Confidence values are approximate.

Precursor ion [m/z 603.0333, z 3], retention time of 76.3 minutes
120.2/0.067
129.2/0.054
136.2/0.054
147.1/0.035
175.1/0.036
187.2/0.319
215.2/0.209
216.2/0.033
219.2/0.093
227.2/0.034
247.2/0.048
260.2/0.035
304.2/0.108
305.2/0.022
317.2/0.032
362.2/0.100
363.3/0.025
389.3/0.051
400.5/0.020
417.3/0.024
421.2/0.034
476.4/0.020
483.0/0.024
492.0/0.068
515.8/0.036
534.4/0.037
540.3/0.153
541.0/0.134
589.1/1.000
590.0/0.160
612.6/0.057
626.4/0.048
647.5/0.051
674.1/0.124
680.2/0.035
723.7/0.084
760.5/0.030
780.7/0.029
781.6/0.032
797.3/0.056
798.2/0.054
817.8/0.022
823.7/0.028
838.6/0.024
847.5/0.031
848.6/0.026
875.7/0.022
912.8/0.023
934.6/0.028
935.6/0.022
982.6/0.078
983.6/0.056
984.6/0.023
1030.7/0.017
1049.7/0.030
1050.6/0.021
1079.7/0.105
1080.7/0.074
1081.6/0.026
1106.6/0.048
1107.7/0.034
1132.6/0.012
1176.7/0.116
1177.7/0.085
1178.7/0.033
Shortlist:
1. TLFVGLPPPADRVAILK | firm, 99%
PTMs: none
Elemental formula: C86H143N21O21
Calculated monoisotopic mass: 1806.0767 Da
Precursor mass error: +0.7 ppm
Share of listed intensity explained: 60%
Backbone bonds with an ion: 8 of 16
Protein: Nuclear valosin-containing protein-like (Nvl, Q9DBY8)
Measured neutral mass: 1806.078 Da
Stretches of unproven order: T1-L2, G5-L6, P9-I15
Assigned peaks:
| m/z | ion |
|---|---|
| 147.1 | y1+ +K |
| 260.2 | y2+ +L |
| 982.6 | y9+ |
| 492.0 | y9++ |
| 1079.7 | y10+ +P |
| 540.3 | y10++ |
| 1176.7 | y11+ +P |
| 589.1 | y11++ |
| 674.1 | y13++ +GL |
| 723.7 | y14++ +V |
| 215.2 | b2+ +TL |
| 362.2 | b3+ +F |
| 129.2 | y1-H2O+ |
| 187.2 | a2+ |
| 120.2 | imm. F |
| 363.3 | b3+ isotope |
| 983.6 | y9+ isotope |
| 1080.7 | y10+ isotope |
| 1177.7 | y11+ isotope |

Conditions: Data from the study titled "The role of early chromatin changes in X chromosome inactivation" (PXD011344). The sample was taken from Mus musculus. Experimental condition: strain: TX1072 female embryonic stem cell line or derived clone; material: embryonic stem cell nuclear extract; extract: anti-FLAG immunoprecipitation, on-bead digest. Digestion protease: trypsin. Mass spectrometer Orbitrap Fusion, fragmentation HCD. Fragment m/z values are accurate only to about 0.5.